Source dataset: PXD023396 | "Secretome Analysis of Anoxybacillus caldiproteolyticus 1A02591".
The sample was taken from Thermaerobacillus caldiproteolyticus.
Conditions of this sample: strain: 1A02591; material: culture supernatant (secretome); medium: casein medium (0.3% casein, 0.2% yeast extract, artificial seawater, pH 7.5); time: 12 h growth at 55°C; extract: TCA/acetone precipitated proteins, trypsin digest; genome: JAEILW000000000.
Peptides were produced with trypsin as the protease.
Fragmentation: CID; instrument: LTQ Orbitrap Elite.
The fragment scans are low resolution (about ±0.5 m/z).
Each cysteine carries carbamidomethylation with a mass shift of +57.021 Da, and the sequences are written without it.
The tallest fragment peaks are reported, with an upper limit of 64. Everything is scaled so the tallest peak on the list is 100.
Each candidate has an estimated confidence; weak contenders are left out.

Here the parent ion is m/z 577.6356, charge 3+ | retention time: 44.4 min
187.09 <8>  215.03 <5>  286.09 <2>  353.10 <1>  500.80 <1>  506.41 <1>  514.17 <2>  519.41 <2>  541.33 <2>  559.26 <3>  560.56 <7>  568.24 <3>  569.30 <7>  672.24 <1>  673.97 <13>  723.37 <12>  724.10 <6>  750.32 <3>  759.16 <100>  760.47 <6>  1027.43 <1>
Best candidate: TLAVNRPFTNQQGER [very likely]
Calculated mass: 1729.8860 Da | Mass error: -0.6 ppm | Backbone bonds with an ion: 3 of 14 | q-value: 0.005 | Taxon: Thermaerobacillus caldiproteolyticus
Assigned peaks:
  673.97 y11(2+)
  723.37 y12(2+)
  759.16 y13(2+)
  215.03 b2
  187.09 a2